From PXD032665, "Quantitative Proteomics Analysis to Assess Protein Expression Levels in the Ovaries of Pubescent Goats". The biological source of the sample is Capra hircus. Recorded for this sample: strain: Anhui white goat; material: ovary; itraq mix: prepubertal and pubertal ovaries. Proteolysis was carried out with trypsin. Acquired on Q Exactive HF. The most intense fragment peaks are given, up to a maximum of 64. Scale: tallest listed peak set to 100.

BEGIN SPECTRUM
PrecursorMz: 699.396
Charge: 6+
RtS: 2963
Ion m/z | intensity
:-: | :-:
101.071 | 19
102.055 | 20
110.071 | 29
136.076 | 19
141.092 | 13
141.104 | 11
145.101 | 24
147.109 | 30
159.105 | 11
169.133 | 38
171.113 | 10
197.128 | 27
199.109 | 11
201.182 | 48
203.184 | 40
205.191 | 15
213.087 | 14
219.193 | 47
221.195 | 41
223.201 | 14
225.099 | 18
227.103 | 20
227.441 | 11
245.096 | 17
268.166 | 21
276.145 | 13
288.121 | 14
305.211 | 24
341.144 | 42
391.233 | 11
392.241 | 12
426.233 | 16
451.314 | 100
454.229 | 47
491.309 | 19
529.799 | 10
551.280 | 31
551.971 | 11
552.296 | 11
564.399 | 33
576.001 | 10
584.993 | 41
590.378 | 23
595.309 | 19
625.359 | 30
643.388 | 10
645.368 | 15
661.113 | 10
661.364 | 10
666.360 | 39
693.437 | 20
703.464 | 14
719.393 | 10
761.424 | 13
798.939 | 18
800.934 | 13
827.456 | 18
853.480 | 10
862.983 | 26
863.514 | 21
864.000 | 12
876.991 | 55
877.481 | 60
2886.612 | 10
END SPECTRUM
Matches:
  (+304.21)-SVVLMSHLGRPDGVPM(+15.99)PDK(+304.21)YSLQPVAVELK(+304.21)	90%
Mods: an iTRAQ 8-plex tag on the N-terminus, oxidation on M16, an iTRAQ 8-plex tag on K19 and an iTRAQ 8-plex tag on K30
Theoretical neutral mass: 4190.3364 Da
Share of listed intensity explained: 38%
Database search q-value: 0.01
Species: Capra hircus
Neutral mass: 4190.332 Da
Order taken from the database: M5-H7, L8-D12, P15-M16, P17-V27
Identified fragments:
  101.071 immonium Q
  102.055 immonium E
  110.071 immonium H
  136.076 immonium Y
  268.166 int(PVA)
  305.211 cleaved tag
  392.241 b1
  426.233 int(SLQP)
  451.314 y1
  491.309 b2
  529.799 b7 2+
  551.971 b13 3+
  564.399 y2
  584.993 b14 3+
  590.378 b3
  666.360 b16 3+
  693.437 y3
  703.464 b4
  798.939 b12 2+
  827.456 b13 2+
  876.991 b14 2+